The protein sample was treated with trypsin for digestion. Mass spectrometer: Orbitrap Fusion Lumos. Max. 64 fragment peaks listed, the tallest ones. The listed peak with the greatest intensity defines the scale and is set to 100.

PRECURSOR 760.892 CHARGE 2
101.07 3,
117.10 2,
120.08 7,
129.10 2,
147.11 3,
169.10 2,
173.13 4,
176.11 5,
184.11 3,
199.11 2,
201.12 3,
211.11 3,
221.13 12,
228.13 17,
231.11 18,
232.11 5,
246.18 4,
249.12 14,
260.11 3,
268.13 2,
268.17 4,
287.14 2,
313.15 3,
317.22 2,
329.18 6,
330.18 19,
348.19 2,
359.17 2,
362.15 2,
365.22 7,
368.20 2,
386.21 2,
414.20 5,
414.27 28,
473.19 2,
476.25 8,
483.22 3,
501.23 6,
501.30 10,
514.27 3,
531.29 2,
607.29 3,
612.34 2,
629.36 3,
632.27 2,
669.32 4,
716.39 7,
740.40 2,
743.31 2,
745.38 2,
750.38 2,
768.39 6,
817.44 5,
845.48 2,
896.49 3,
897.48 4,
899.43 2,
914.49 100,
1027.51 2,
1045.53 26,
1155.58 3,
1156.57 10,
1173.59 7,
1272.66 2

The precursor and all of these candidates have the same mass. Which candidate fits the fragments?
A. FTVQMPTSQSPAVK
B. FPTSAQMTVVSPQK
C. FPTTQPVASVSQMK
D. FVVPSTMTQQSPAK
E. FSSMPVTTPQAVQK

The answer is A. A count of matched b and y ions gives 16 for A, 1 for B, 2 for C, 1 for D and 1 for E.

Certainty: 99%
Fragment annotation: imm(Q) = 101.07; imm(F) = 120.08; y1-H2O = 129.10; y1 = 147.11; int PA = 169.10; int TV-CO = 173.13; int PT = 199.11; int TV = 201.12; a2 = 221.13; int VQ = 228.13; b2-H2O = 231.11; int QM-CO = 232.11; y2 = 246.18; b2 = 249.12; int QM = 260.11; int PAV = 268.17; int QSP = 313.15; y3 = 317.22; int TVQ = 329.18; b3-H2O = 330.18; b3 = 348.19; int VQM = 359.17; int PTSQ = 414.20; y4 = 414.27; b4 = 476.25; int PTSQS = 501.23; y5 = 501.30; y10-H2O²⁺ = 514.27; b5 = 607.29; y6-NH3 = 612.34; y6 = 629.36; y7 = 716.39; y8 = 817.44; y9-H2O = 896.49; y9-NH3 = 897.48; y9 = 914.49; y10-H2O = 1027.51; y10 = 1045.53; y11-H2O = 1155.58; y11-NH3 = 1156.57; y11 = 1173.59; y12 = 1272.66